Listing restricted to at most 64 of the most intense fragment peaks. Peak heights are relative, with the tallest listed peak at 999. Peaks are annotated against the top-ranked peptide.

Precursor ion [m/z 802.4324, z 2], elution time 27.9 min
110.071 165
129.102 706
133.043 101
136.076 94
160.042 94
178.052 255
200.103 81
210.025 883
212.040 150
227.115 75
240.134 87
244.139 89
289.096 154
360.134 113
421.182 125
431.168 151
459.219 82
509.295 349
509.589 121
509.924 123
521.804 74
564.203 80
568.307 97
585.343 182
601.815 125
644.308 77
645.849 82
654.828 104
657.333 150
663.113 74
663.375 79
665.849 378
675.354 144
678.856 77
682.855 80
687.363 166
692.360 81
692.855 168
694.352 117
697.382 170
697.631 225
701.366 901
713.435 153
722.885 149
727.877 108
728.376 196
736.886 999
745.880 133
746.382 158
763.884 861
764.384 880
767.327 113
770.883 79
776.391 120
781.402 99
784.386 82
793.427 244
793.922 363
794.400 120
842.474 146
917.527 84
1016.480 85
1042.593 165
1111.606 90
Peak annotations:
675.354	y6
244.139	b2
585.343	b6
713.435	b7
842.474	b8
1042.593	b10
521.804	b10 2+
601.815	b11 2+
665.849	b12 2+
701.366	b13 2+
736.886	b14 2+
227.115	b2-NH3
657.333	b12-NH3 2+
692.360	b13-H2O 2+
692.855	b13-NH3 2+
727.877	b14-H2O 2+
728.376	b14-NH3 2+
793.427	parent-H2O 2+
793.922	parent-NH3 2+
360.134	int. C[+57.0215]QA
431.168	int. C[+57.0215]QAA
133.043	imm C(cam)
Rank 1: SRKAAAKESLC[+57.0215]QAAL
Confidence: very strong, 99%
Mods: carbamidomethylation on C11 | Formula: C66H118N22O22S | Bonds covered: 10 of 14 | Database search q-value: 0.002 | Measured neutral mass: 1602.850 Da | Order not shown by the fragments: S1-R2, K3-A6

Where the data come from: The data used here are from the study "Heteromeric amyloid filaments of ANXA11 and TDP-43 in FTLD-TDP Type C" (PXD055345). This one is from Homo sapiens. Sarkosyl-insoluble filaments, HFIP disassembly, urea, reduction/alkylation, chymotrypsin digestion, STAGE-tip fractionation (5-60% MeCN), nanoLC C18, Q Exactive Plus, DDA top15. The protease here was chymotrypsin. Acquisition details: instrument Q Exactive Plus, fragmentation HCD.